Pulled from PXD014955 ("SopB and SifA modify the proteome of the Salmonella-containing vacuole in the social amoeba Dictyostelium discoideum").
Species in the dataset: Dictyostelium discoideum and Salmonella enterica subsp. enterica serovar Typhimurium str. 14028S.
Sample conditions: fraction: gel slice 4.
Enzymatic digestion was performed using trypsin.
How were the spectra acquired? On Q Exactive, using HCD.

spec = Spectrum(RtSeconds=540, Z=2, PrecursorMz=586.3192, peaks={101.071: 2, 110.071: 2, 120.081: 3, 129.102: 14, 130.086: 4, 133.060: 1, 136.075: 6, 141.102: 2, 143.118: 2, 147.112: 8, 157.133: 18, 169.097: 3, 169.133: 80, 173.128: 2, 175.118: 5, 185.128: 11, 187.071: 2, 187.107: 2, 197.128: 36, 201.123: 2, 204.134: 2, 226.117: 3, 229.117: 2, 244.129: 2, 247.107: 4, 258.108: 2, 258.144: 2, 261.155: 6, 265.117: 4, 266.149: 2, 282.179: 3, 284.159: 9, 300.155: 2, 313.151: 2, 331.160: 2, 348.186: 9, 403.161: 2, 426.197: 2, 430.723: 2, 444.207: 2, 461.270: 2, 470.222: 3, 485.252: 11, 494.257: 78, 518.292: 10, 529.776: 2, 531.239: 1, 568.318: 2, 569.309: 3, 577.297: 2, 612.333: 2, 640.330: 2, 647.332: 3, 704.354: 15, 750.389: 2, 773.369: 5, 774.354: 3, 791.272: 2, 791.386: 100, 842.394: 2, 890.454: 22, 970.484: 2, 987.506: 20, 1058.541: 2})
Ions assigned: 791.39 is y8, 169.13 is internal PV-CO, 494.26 is y10 2+, 197.13 is internal PV, 890.45 is y9, 987.51 is y10, 157.13 is a2, 704.35 is y7, 129.10 is y1-H2O, 185.13 is b2, 485.25 is y10-H2O 2+, 518.29 is y5, 284.16 is internal PVS, 348.19 is y3, 147.11 is y1, 261.16 is y2, 773.37 is y8-H2O, 130.09 is y1-NH3, 470.22 is internal PVSGE, 282.18 is b3, 169.10 is internal AP, 774.35 is y8-NH3, 647.33 is y6, 529.78 is y11 2+, 244.13 is y2-NH3, 141.10 is internal AP-CO, 1058.54 is y11, 187.11 is internal VS, 970.48 is y10-NH3, 201.12 is internal LS, 331.16 is y3-NH3, 173.13 is internal LS-CO, 300.16 is internal EGL, 461.27 is y4, 187.07 is internal GE, 266.15 is internal PVS-H2O, 258.14 is internal GLS
Best match: LAPVSGEGLSNK
ID confidence: very strong
Mods: none; Elemental formula: C50H86N14O18; Calculated mass: 1170.6245 Da; Precursor error: -0.5 ppm; Intensity explained: 89%; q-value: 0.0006; Protein's organism: Dictyostelium discoideum; Stretches of unproven order: none